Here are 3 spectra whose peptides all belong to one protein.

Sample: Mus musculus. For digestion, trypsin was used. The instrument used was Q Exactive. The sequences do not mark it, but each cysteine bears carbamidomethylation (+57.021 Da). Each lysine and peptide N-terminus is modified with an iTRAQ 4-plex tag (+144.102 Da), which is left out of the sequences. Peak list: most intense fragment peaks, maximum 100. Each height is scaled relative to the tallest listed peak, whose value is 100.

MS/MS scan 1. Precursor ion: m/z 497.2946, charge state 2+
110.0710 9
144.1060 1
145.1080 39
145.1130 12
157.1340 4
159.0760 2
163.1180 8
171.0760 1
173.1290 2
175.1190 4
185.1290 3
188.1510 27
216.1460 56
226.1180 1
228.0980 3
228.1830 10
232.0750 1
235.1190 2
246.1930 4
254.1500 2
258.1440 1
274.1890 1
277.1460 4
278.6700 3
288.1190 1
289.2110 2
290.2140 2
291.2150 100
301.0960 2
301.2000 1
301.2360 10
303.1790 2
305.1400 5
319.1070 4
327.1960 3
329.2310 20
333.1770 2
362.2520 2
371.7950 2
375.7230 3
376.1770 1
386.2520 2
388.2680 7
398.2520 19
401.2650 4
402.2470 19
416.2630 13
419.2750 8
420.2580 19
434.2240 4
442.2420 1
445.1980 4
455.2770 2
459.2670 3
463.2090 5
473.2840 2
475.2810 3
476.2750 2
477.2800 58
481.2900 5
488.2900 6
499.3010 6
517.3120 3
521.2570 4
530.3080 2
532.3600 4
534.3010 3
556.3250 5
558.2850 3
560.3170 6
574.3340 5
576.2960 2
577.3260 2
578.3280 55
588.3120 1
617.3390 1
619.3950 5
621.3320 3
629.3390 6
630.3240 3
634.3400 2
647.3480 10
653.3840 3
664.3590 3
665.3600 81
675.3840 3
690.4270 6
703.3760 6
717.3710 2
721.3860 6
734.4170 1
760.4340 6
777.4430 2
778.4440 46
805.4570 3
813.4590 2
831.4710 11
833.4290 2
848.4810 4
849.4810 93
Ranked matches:
- ALSTGEK - very strong, 99%
Annotated peaks: intact tag = 145.1080, int(TG) = 159.0760, a1+ = 188.1510, b1+ = 216.1460, y1-NH3+ = 274.1890, int(TGE) = 288.1190, y1+ = 291.2150, a2+ = 301.2360, b2+ = 329.2310, a3+ = 388.2680, b3-H2O+ = 398.2520, y2-H2O+ = 402.2470, b3+ = 416.2630, y2+ = 420.2580, y3-H2O+ = 459.2670, y3+ = 477.2800, p-H2O++ = 488.2900, b4-H2O+ = 499.3010, b4+ = 517.3120, b5-H2O+ = 556.3250, y4-H2O+ = 560.3170, b5+ = 574.3340, y4+ = 578.3280, y5-H2O+ = 647.3480, y5+ = 665.3600, a6+ = 675.3840, b6+ = 703.3760, y6-H2O+ = 760.4340, y6+ = 778.4440

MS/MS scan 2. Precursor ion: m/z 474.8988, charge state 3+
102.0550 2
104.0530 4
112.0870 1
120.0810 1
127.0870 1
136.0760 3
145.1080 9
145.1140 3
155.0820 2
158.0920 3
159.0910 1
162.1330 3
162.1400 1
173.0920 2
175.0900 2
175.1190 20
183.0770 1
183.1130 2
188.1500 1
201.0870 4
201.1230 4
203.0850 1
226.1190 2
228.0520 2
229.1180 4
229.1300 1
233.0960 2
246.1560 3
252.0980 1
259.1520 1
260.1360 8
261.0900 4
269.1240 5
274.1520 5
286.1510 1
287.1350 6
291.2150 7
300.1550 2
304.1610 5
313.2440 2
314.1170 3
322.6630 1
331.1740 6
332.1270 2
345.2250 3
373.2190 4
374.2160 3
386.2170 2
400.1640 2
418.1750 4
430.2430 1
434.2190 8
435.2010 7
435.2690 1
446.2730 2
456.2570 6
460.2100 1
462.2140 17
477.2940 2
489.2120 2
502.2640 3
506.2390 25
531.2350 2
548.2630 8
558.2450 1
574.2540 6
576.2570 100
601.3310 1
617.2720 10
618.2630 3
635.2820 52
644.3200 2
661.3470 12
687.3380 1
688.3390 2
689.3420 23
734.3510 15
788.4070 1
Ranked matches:
- EGMNIVEAMER - very strong, 99%
Annotated peaks: imm(E) = 102.0550, imm(M) = 104.0530, imm(R-NH3) = 112.0870, intact tag = 145.1080, y1-NH3+ = 158.0920, int(EA-CO) = 173.0920, int(AM-CO) = 175.0900, y1+ = 175.1190, int(EA-H2O) = 183.0770, int(EA) = 201.0870, int(VE-CO) = 201.1230, int(AM) = 203.0850, int(VE) = 229.1180, int(ME-CO) = 233.0960, a1+ = 246.1560, int(ME) = 261.0900, b1+ = 274.1520, y2-H2O+ = 286.1510, y2-NH3+ = 287.1350, int(VEA) = 300.1550, y2+ = 304.1610, int(EAM-H2O) = 314.1170, b2+ = 331.1740, int(EAM) = 332.1270, y3-NH3+ = 418.1750, a3+ = 434.2190, y3+ = 435.2010, b3+ = 462.2140, y4-NH3+ = 489.2120, y4+ = 506.2390, a4+ = 548.2630, b4-H2O+ = 558.2450, b4+ = 576.2570, y5-H2O+ = 617.2720, y5+ = 635.2820, a5+ = 661.3470, b5+ = 689.3420, y6+ = 734.3510, b6+ = 788.4070

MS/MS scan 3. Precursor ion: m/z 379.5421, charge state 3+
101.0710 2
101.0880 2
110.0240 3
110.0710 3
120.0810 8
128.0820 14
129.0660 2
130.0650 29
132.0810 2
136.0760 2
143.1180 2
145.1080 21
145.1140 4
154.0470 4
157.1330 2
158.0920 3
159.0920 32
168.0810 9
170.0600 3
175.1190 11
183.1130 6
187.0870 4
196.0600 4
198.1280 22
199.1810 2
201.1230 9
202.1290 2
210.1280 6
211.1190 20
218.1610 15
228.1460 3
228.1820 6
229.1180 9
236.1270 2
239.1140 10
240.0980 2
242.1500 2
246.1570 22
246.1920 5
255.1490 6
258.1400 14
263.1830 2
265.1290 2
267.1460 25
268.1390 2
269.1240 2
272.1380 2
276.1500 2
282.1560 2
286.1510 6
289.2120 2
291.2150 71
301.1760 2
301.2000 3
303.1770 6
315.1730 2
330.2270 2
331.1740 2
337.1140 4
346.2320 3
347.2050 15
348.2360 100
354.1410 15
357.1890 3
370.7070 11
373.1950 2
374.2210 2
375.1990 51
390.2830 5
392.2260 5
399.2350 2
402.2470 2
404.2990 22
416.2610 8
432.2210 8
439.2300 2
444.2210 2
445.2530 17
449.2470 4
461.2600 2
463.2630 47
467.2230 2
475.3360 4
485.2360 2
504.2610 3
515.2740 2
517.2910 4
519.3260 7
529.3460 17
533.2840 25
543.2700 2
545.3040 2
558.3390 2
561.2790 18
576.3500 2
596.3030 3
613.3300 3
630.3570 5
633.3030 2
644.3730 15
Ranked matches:
- TEWLDGK - strong, 90%
Annotated peaks: intact tag = 145.1080, imm(W) = 159.0920, int(LD-CO) = 201.1230, a1+ = 218.1610, int(LD) = 229.1180, b1+ = 246.1570, y1+ = 291.2150, y2-H2O+ = 330.2270, a2+ = 347.2050, y2+ = 348.2360, b2-H2O+ = 357.1890, b2+ = 375.1990, y3-H2O+ = 445.2530, y3+ = 463.2630, a3+ = 533.2840, b3-H2O+ = 543.2700, y4-H2O+ = 558.3390, b3+ = 561.2790, y4+ = 576.3500

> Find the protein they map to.
Peptidyl-prolyl cis-trans isomerase A (Ppia, P17742).

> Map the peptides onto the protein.
ALSTGEK (38-44), TEWLDGK (119-125), EGMNIVEAMER (134-144).

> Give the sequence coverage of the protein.
Sequence coverage is 15% (25 of 164 residues).